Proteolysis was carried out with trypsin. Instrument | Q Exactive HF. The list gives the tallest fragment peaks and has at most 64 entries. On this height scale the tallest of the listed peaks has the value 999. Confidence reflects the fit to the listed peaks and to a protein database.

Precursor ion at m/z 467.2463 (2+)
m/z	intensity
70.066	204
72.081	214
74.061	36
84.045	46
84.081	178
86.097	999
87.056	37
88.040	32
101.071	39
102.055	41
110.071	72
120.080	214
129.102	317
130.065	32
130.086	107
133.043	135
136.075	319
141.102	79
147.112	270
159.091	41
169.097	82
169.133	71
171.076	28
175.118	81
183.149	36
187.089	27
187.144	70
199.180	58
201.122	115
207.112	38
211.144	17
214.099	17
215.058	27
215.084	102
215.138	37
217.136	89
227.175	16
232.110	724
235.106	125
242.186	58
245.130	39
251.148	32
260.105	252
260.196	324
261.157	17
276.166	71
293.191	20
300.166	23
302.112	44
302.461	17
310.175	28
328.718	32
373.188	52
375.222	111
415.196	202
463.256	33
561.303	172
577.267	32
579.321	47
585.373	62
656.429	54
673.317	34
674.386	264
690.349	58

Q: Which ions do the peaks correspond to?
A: 147.112 (y1) | 260.196 (y2) | 375.222 (y3) | 561.303 (y4) | 674.386 (y5) | 260.105 (b2) | 373.188 (b3) | 129.102 (y1-H2O) | 130.086 (y1-NH3) | 242.186 (y2-H2O) | 133.043 (a1) | 232.110 (a2) | 302.112 (int. WD) | 415.196 (int. IWD) | 72.081 (imm(V)) | 84.081 (imm(K-NH3)) | 86.097 (imm(L/I)) | 88.040 (imm(D)) | 159.091 (imm(W))

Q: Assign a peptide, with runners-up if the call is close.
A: {"C[Carbamidomethyl]VIWDLK": "99%"}

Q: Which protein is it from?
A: Protein transport protein Sec31A (A0A7M7PZU5), residues 194 to 200 (other genes whose proteins hold it: 4).